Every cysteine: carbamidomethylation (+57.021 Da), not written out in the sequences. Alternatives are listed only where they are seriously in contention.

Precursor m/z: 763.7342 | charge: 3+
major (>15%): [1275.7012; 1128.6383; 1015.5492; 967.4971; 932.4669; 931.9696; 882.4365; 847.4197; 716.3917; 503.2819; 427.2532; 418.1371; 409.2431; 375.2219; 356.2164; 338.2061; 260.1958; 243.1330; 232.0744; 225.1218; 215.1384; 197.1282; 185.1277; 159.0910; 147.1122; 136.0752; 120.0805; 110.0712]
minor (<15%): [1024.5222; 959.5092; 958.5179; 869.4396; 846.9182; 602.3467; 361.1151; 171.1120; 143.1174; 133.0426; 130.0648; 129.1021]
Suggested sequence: ELLAVACEQFLGKNVQDIKN
Probability: 99%
PTMs: only the fixed ones
Precursor error: -1.2 ppm
Cleavages seen: 9 of 19
Protein match: Flotillin-2 (FLOT2, Q14254)
Order not fixed by the main ion series: E1-L2, C7-Q9, G12-N14, V15-N20
Peaks accounted for:
215.1384  a2
243.1330  b2
1015.5492  y9
338.2061  b3-H2O
882.4365  y15++
1128.6383  y10
409.2431  b4-H2O
1275.7012  y11
120.0805  F immonium
356.2164  b3
716.3917  y6
932.4669  y16++ isotope
967.4971  y17++
232.0744  int. AC
931.9696  y16++
427.2532  b4
847.4197  y14++ isotope
225.1218  b2-H2O
185.1277  int. LA
418.1371  int. CEQ
846.9182  y14++
143.1174  int. AV-CO
171.1120  int. AV
133.0426  C(cam) immonium
361.1151  int. ACE

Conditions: Sample organism: Homo sapiens. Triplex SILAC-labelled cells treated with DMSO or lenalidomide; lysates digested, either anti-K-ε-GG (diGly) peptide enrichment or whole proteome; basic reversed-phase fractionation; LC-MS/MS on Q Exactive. Precursor fragmentation: HCD.